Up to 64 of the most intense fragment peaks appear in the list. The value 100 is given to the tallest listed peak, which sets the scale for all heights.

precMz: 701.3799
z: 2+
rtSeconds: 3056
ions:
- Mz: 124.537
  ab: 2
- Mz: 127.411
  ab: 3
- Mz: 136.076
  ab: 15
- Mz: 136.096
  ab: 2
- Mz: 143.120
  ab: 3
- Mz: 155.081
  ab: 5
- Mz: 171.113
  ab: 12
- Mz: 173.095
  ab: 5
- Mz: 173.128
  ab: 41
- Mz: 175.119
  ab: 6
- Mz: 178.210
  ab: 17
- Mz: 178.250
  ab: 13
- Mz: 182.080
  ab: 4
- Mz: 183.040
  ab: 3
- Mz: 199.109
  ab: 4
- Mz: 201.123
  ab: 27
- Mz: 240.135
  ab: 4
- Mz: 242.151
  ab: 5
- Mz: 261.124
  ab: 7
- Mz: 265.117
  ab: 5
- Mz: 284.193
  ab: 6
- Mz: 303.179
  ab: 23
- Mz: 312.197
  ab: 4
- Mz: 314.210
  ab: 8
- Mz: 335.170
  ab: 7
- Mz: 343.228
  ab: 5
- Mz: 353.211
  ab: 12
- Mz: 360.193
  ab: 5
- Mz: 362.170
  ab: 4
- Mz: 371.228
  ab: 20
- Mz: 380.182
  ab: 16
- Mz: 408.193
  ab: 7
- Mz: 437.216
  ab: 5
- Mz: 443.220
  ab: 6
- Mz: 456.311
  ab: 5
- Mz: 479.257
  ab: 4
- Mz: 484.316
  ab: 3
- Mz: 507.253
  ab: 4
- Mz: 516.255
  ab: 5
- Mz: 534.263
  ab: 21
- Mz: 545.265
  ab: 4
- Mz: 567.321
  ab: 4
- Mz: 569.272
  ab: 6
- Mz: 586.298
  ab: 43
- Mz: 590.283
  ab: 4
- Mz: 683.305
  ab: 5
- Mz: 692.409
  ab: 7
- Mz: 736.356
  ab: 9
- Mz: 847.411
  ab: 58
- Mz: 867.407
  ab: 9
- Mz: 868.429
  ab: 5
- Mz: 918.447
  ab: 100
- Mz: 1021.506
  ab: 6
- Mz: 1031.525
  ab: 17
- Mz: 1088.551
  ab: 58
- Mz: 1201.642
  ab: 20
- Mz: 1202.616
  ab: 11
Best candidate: SILGIAFNPADAGR (confident, 99%)
Modified residues: none | Formula: C62H100N18O19 | Calculated mass: 1400.7412 Da | Matched intensity: 63% | From protein: Uncharacterized protein (I4F81_005970, A0ACC3BZW3) | Position in protein: 1172-1185 | Precursor neutral mass: 1400.745 Da | Residues the ladder does not order: S1-I2, F7-N8, P9-D11, A12-G13
Peaks accounted for:
918.447 y9+
847.411 y8+
1088.551 y11+
586.298 y6+
173.128 a2+
201.123 b2+
303.179 y3+
371.228 b4+
1201.642 y12+
1031.525 y10+
171.113 int(LG)
314.210 b3+
569.272 y6-NH3+
175.119 y1+
242.151 int(GIA)
683.305 y7-NH3+
484.316 b5+
143.120 int(LG-CO)

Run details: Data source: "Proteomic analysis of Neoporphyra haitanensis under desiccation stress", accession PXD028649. This one is from Pyropia haitanensis. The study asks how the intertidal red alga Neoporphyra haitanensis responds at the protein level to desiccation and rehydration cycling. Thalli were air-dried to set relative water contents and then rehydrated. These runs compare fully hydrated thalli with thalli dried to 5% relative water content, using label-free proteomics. Digestion protease: trypsin. The peptide ions were fragmented by HCD; the mass spectrometer was Orbitrap Fusion Lumos.